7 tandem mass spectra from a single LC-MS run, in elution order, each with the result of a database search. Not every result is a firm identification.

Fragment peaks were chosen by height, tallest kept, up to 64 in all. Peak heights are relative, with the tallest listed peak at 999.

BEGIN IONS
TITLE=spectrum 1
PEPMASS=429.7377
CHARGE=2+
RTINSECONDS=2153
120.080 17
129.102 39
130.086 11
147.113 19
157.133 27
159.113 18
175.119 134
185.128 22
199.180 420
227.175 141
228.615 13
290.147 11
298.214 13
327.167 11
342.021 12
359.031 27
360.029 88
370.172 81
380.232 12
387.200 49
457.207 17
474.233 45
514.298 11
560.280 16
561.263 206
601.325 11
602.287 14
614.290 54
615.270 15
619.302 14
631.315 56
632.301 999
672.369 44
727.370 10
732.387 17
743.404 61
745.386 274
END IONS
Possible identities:
1. ILASSPN[Deamidated]R (firm)
Ion assignments: 632.301 = y6, 199.180 = a2, 745.386 = y7, 561.263 = y5, 227.175 = b2, 175.119 = y1, 370.172 = y3-NH3, 614.290 = y6-H2O, 387.200 = y3, 474.233 = y4, 157.133 = int LA-CO, 185.128 = int LA, 457.207 = y4-NH3, 615.270 = y6-NH3, 298.214 = b3, 228.615 = y4-H2O²⁺, 290.147 = y2, 727.370 = y7-H2O

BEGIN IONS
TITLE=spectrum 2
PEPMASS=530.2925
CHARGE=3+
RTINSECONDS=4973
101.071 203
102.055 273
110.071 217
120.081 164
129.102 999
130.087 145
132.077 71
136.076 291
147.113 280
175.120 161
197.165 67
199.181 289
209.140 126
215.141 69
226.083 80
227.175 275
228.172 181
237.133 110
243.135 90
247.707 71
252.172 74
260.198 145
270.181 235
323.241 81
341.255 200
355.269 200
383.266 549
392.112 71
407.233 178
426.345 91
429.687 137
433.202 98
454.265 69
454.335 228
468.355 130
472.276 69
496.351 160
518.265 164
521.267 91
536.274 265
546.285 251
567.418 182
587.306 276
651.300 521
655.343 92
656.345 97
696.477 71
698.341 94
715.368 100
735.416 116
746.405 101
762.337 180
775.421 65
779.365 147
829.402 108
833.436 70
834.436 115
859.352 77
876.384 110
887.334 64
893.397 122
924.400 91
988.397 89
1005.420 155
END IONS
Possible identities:
1. VKLLIQ[Deamidated]NQDEM[Oxidation]LK (tentative)
2. VKILIQ[Deamidated]NQDEM[Oxidation]IK (tentative)
Ion assignments, assuming the first: 129.102 = y1-H2O, 651.300 = y5, 147.113 = y1, 587.306 = y5-CH4SO, 102.055 = E immonium, 536.274 = y4, 454.335 = b4, 101.071 = Q immonium, 355.269 = int KLL, 341.255 = b3, 567.418 = b5, 228.172 = b2, 762.337 = y6-NH3, 407.233 = y3, 518.265 = y4-H2O, 1005.420 = y8-NH3, 779.365 = y6, 260.198 = y2, 130.087 = y1-NH3, 468.355 = int KLLI, 893.397 = y7, 876.384 = y7-NH3, 829.402 = y7-CH4SO, 656.345 = b11-H2O²⁺, 426.345 = a4, 323.241 = b3-H2O, 392.112 = int DEM[Oxidation], 696.477 = b6, 472.276 = y4-CH4SO

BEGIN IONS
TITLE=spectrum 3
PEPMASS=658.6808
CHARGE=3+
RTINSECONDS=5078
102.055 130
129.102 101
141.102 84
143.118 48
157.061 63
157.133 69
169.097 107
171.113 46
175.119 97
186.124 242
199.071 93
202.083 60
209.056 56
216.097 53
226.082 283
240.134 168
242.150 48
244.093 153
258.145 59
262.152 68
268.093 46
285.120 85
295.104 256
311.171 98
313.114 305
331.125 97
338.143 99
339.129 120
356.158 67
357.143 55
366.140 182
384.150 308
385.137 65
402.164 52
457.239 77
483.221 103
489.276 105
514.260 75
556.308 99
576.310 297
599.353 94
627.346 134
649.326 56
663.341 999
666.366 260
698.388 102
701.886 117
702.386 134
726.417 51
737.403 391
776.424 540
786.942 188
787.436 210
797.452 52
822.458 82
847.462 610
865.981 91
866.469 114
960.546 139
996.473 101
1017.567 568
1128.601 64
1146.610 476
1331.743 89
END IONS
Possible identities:
1. ENSAVAAK[Carbamidomethyl]EGLALSSNISR (fair)
Ion assignments: 663.341 = y6, 847.462 = y8, 1017.567 = y10, 776.424 = y7, 1146.610 = y11, 737.403 = y14²⁺, 384.150 = b4-H2O, 313.114 = b3-H2O, 576.310 = y5, 226.082 = b2-H2O, 666.366 = y12²⁺, 787.436 = y15²⁺+i, 786.942 = y15²⁺, 240.134 = int SAV-H2O, 244.093 = b2, 960.546 = y9, 702.386 = y13²⁺+i, 102.055 = a1, 701.886 = y13²⁺, 489.276 = y4, 483.221 = b5-H2O, 996.473 = b10-H2O, 331.125 = b3, 175.119 = y1, 865.981 = y17²⁺, 822.458 = y16²⁺, 457.239 = int AAK[Carbamidomethyl]E, 262.152 = y2, 385.137 = b4-NH3, 1128.601 = y11-H2O, 202.083 = int NS, 258.145 = int SAV, 216.097 = a2, 402.164 = b4, 143.118 = int AV-CO, 242.150 = int AVA, 171.113 = int AV

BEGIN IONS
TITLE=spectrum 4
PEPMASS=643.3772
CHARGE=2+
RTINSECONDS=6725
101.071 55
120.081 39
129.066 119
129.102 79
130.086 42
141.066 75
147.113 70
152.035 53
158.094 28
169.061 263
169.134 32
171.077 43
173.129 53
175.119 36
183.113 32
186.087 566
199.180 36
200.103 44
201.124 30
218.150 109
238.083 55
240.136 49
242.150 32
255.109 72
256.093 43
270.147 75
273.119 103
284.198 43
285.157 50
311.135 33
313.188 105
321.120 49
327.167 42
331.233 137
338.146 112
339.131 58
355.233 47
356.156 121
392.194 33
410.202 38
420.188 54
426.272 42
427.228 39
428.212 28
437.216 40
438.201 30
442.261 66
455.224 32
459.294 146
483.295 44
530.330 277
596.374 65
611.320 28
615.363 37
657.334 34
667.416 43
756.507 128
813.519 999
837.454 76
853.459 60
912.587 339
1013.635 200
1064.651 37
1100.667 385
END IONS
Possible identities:
1. GQSTVGLLAQLAK (firm)
Ion assignments: 813.519 = y8, 186.087 = b2, 1100.667 = y11, 912.587 = y9, 530.330 = y5, 169.061 = b2-NH3, 1013.635 = y10, 459.294 = y4, 331.233 = y3, 356.156 = b4-H2O, 218.150 = y2, 313.188 = int LAQ, 273.119 = b3, 129.102 = y1-H2O, 255.109 = b3-H2O, 147.113 = y1, 101.071 = Q immonium, 355.233 = int GLLA, 200.103 = int AQ, 284.198 = int GLL, 256.093 = b3-NH3, 426.272 = int LLAQ, 130.086 = y1-NH3, 242.150 = int QL, 455.224 = b5-H2O, 201.124 = y2-NH3, 158.094 = a2

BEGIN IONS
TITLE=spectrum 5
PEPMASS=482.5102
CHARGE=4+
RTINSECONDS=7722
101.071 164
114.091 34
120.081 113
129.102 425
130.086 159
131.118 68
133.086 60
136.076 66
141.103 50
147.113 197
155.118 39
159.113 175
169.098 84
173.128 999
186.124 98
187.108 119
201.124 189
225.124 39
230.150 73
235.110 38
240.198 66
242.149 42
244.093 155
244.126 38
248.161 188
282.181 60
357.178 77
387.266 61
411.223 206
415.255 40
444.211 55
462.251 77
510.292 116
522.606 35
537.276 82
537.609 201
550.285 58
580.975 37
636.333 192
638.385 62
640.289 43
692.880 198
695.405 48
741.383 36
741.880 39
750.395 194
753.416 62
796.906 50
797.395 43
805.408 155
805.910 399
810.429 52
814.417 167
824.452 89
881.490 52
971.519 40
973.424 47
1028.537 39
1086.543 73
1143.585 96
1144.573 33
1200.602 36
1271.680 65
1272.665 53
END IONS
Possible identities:
1. VSLQDIK[Carbamidomethyl]DFADKVYTK (fair)
Ion assignments: 173.128 = int SL-CO, 129.102 = y1-H2O, 805.910 = y13-NH3²⁺, 411.223 = y3, 692.880 = y11²⁺, 147.113 = y1, 750.395 = y12²⁺, 636.333 = y10²⁺, 201.124 = int SL, 248.161 = y2, 159.113 = a2, 814.417 = y13²⁺, 101.071 = Q immonium, 130.086 = y1-NH3, 805.408 = y13-H2O²⁺, 244.093 = int QD, 187.108 = b2, 510.292 = y4, 120.081 = F immonium, 824.452 = y7, 169.098 = b2-H2O, 462.251 = y11³⁺, 357.178 = int LQD, 1086.543 = y9, 230.150 = y2-H2O, 136.076 = Y immonium, 1271.680 = y10, 638.385 = y5, 753.416 = y6, 282.181 = b3-H2O, 444.211 = int SLQD, 242.149 = int LQ, 971.519 = y8, 741.880 = y12-NH3²⁺, 580.975 = y14³⁺, 741.383 = y12-H2O²⁺

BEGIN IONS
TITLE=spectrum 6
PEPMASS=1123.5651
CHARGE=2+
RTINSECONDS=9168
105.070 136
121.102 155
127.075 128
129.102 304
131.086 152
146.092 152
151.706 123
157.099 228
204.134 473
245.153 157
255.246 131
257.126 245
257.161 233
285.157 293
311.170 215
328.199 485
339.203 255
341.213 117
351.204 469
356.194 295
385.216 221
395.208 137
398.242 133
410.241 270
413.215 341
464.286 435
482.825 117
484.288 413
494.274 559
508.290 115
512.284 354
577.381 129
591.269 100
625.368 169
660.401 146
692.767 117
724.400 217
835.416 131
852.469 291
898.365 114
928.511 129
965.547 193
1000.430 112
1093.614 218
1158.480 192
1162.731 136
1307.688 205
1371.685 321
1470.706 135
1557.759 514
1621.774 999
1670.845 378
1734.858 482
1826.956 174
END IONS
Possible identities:
1. SVAGAGVISMYDQLQM[Oxidation]ILFGK with an M+2 precursor (fair)
2. SVAGAGVISMYDQ[Deamidated]LQM[Oxidation]ILFGK with an M+1 precursor (speculative)
Ion assignments, assuming the first: 204.134 = y2, 351.204 = y3, 464.286 = y4, 1371.685 = y11, 129.102 = y1-H2O, 285.157 = int GAGV, 852.469 = y7, 257.126 = int AGAG, 1093.614 = y9, 724.400 = y6, 965.547 = y8, 577.381 = y5

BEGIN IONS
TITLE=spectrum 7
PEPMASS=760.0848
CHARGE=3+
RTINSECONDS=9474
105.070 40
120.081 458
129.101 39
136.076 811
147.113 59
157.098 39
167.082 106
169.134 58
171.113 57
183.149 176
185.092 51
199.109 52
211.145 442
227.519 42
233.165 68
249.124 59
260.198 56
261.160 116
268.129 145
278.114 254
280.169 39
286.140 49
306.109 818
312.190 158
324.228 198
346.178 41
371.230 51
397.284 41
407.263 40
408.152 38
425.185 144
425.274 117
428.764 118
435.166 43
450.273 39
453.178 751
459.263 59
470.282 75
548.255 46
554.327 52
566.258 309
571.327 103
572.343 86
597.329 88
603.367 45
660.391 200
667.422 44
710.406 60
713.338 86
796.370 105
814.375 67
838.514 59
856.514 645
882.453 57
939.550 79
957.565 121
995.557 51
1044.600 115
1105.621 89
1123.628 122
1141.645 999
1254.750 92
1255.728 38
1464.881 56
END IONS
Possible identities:
1. [Formyl]-NYFLFTPLLPSTPVGTIELK (good)
Ion assignments: 1141.645 = y11, 306.109 = b2, 136.076 = Y immonium, 453.178 = b3, 856.514 = y8, 120.081 = F immonium, 211.145 = int PL, 566.258 = b4, 278.114 = a2, 660.391 = y6, 324.228 = int PLL, 183.149 = int PL-CO, 312.190 = int TPL, 268.129 = int PST-H2O, 425.185 = a3, 1123.628 = y11-H2O, 957.565 = y9, 428.764 = y8²⁺, 425.274 = int TPLL, 261.160 = int FL, 1044.600 = y10, 167.082 = int PS-H2O, 796.370 = b6-H2O, 571.327 = y11²⁺, 1254.750 = y12, 597.329 = int PVGTIE, 713.338 = b5, 939.550 = y9-H2O, 470.282 = y9-H2O²⁺, 233.165 = int FL-CO, 814.375 = b6, 249.124 = int FT, 838.514 = y8-H2O, 147.113 = y1, 459.263 = int LFTP, 171.113 = int TP-CO, 260.198 = y2, 1464.881 = y14, 199.109 = int TP, 371.230 = y3-H2O, 185.092 = int PS, 286.140 = int PST, 548.255 = b4-H2O, 603.367 = y5, 435.166 = b3-H2O, 346.178 = int FTP, 129.101 = y1-H2O, 157.098 = int VG

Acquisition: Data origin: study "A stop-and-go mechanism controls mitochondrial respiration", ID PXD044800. The origin of the sample is Saccharomyces cerevisiae. Conditions of this sample: material: mitochondria. Enzyme used for proteolysis: trypsin. Instrument of acquisition: Orbitrap Exploris 480.